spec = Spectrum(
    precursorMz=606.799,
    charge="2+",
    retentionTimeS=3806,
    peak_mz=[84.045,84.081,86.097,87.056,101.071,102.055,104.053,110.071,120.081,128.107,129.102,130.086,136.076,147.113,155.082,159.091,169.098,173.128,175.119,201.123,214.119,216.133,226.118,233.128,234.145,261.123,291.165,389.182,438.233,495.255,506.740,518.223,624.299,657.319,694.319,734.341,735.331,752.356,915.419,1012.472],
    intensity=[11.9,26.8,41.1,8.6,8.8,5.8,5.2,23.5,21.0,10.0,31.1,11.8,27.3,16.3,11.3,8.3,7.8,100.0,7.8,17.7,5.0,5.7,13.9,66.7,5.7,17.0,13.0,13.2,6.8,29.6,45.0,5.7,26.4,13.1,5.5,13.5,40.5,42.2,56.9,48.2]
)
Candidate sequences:
- SIPYQEGFGSK (confidence 0.99)
Intensity explained: 86%
Bonds covered: 9 of 10
Residues whose order the peaks leave open: S1-I2
Explained peaks: 84.045 (E-H2O immonium) | 84.081 (K-NH3 immonium) | 86.097 (L/I immonium) | 101.071 (Q immonium) | 102.055 (E immonium) | 120.081 (F immonium) | 129.102 (y1-H2O) | 130.086 (y1-NH3) | 136.076 (Y immonium) | 147.113 (y1) | 173.128 (a2) | 201.123 (b2) | 216.133 (y2-H2O) | 233.128 (int PY-CO) | 234.145 (y2) | 261.123 (int PY) | 291.165 (y3) | 389.182 (int PYQ) | 438.233 (y4) | 495.255 (y5) | 506.740 (y9 2+) | 518.223 (int PYQE) | 624.299 (y6) | 734.341 (y7-H2O) | 735.331 (y7-NH3) | 752.356 (y7) | 915.419 (y8) | 1012.472 (y9)

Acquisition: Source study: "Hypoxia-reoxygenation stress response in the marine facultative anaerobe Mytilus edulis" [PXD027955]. Sampled organism(s): Mytilus edulis. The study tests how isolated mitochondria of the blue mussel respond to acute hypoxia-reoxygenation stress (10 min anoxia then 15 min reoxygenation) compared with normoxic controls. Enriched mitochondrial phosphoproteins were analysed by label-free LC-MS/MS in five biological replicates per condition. Sample conditions: material: digestive gland mitochondria; extract: phosphoprotein enrichment; treatment: hypoxia-reoxygenation (10 min anoxia, 15 min reoxygenation). Enzyme used for proteolysis: trypsin. Data were collected on Q Exactive.